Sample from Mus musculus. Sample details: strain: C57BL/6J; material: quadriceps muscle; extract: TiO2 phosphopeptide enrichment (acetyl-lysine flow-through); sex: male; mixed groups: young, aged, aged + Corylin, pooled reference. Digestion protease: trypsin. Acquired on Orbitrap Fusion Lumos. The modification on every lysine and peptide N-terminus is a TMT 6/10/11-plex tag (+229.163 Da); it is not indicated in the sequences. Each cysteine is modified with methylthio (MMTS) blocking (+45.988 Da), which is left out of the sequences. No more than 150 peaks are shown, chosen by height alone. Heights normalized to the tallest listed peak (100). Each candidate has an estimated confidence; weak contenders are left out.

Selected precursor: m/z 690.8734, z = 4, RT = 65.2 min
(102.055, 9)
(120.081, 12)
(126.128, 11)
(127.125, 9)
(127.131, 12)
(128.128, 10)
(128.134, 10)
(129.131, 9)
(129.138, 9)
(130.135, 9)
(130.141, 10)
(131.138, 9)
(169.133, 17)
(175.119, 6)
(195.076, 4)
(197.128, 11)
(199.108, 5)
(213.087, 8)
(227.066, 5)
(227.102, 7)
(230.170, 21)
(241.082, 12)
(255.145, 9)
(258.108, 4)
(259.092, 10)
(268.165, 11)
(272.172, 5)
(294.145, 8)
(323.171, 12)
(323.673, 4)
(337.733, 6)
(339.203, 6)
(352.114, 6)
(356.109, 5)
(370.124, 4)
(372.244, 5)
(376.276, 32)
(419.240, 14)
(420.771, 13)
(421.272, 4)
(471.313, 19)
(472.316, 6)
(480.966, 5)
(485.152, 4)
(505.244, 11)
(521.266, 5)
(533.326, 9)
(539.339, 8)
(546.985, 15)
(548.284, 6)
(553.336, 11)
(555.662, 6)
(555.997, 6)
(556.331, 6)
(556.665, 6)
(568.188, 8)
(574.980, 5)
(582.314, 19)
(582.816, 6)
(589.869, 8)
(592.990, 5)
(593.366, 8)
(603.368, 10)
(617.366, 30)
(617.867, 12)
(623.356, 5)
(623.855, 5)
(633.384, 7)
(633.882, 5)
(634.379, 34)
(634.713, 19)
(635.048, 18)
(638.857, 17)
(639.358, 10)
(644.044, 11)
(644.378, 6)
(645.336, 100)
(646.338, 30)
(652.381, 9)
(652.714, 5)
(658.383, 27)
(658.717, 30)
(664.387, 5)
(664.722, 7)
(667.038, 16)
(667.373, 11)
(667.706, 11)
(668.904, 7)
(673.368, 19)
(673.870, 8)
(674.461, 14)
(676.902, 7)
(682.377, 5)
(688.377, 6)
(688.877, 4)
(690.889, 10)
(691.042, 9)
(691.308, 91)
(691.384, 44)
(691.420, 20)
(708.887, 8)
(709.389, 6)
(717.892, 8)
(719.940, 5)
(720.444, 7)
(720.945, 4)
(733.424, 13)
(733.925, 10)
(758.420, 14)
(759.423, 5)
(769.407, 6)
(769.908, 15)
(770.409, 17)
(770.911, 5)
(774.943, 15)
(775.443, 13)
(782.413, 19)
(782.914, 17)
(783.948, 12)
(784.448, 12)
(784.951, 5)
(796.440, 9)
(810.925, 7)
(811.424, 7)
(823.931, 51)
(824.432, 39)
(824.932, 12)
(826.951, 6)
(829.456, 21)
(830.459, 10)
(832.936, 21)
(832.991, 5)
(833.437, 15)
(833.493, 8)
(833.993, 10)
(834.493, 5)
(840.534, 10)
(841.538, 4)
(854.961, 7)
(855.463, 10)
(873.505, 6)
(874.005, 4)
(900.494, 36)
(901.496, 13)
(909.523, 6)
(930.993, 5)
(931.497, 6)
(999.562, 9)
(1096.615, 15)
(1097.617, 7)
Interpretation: SKPS(+79.97)PQLSAETPVAALPEFPR
Confidence: secure
Not ruled out: none found
PTMs: phosphorylation on S4
Calculated monoisotopic mass: 2759.4665 Da
Error: -0.7 ppm
Cleavages seen: 16 of 20
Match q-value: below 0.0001
Source protein: Tensin-1 (Tns1, E9Q0S6)
Residues: 844-864
Measured neutral mass: 2759.464 Da
Residues whose order the peaks leave open: S1-K2, P3-Q6
Peak annotations:
- y5, 645.34
- b11-H2O++, 823.93
- b11-H2O++ M+1, 824.43
- y8, 900.49
- y5 M+1, 646.34
- b11++, 832.94
- tag ion, 230.17
- y7, 829.46
- b6++, 582.31
- b10++, 782.41
- b8-H2O++, 673.37
- internal-PV-CO, 169.13
- b10++ M+1, 782.91
- b7++, 638.86
- b11++ M+1, 833.44
- y10, 1096.62
- y3, 419.24
- b2, 674.46
- y6, 758.42
- b10-H3PO4++, 733.42
- b4-H3PO4++, 420.77
- y8 M+1, 901.50
- y5++, 323.17
- b11-H2O++ M+2, 824.93
- imm(F), 120.08
- b11-H3PO4++ M+1, 784.45
- tag reporter, 127.13
- b11-H3PO4++, 783.95
- internal-PVA, 268.17
- internal-PV, 197.13
- tag reporter, 126.13
- b4-H3PO4, 840.53
- tag reporter, 128.13
- b10-H3PO4++ M+1, 733.93
- tag reporter, 128.13
- tag reporter, 130.14
- b7++ M+1, 639.36
- y7 M+1, 830.46
- y9, 999.56
- tag reporter, 131.14
- tag reporter, 130.14
- imm(E), 102.06
- y2-NH3, 255.15
- tag reporter, 129.13
- tag reporter, 129.14
- tag reporter, 127.13
- b6-H3PO4++, 533.33
- b9++, 717.89
- b9-H2O++, 708.89
- b8-H2O++ M+1, 673.87
- b7-H3PO4++, 589.87
- y10 M+1, 1097.62
- internal-PE, 227.10
- b9-H3PO4++, 668.90
- b8-H3PO4++, 633.38
- b9-H2O++ M+1, 709.39
- b2++, 337.73
- y4, 548.28
- internal-PQL, 339.20
- b13++ M+1, 931.50
- b6++ M+1, 582.82
- y1, 175.12
- b8++, 682.38
- y2, 272.17
- b13++, 930.99
- b11-H3PO4++ M+2, 784.95
- b8-H3PO4++ M+1, 633.88
- internal-TP, 199.11
- y6 M+1, 759.42
- b4-H3PO4++ M+1, 421.27
- y5++ M+1, 323.67
- b4-H3PO4 M+1, 841.54